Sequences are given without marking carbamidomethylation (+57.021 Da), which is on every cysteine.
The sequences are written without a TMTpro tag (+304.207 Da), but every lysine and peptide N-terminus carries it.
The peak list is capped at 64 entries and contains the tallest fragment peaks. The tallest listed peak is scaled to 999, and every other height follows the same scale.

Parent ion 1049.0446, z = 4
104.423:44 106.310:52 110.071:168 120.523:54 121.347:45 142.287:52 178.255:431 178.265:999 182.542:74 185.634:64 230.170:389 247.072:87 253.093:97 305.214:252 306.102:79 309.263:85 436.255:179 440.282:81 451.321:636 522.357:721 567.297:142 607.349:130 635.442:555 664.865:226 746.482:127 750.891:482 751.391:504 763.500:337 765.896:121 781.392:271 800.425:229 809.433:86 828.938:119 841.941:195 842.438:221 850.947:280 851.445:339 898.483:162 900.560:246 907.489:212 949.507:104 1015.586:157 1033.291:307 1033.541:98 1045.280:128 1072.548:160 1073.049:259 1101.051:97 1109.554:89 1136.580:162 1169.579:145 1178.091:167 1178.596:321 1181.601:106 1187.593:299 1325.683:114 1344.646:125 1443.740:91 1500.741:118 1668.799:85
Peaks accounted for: y1 +K = 451.321 | y2 +A = 522.357 | y3 +I = 635.442 | y4 +Q = 763.500 | y5 +H = 900.560 | y6 +D = 1015.586 | b1 +M = 436.255 | b2 +M = 567.297 | b4 +VD = 781.392 | b5^2 +K = 607.349 | b6^2 +D = 664.865 | b8^2 +GD = 750.891 | b9^2 +V = 800.425 | b10^2 +T = 850.947 | b11^2 +I = 907.489 | b14^2 +TND = 1072.548 | b15^2 +G = 1101.051 | b16^2 +A = 1136.580 | y19-H2O^2 = 1181.601 | b10-H2O^2 = 841.941 | b10-NH3^2 = 842.438 | b11-H2O^2 = 898.483 | b12-NH3^2 = 949.507 | b17-H2O^2 = 1178.091 | b17-NH3^2 = 1178.596 | int(DH) = 253.093 | Imm-H = 110.071 | cleaved tag = 305.214 | b8^2 M+1 = 751.391 | b10^2 M+1 = 851.445 | b14^2 M+1 = 1073.049
Sequence: MMVDKDGDVTITNDGATILSMM(+15.99)DVDHQIAK 55%; MMVDKDGDVTITNDGATILSM(+15.99)MDVDHQIAK 45%
Same sequence; the site is what is uncertain.
Species: Mus musculus

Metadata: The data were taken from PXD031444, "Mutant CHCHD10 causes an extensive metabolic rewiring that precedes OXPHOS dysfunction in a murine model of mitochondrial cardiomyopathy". Species sampled: Mus musculus. Sample conditions: material: heart. Proteins were proteolysed with trypsin. The mass spectrometer used was Orbitrap Fusion Lumos, with HCD as the fragmentation method.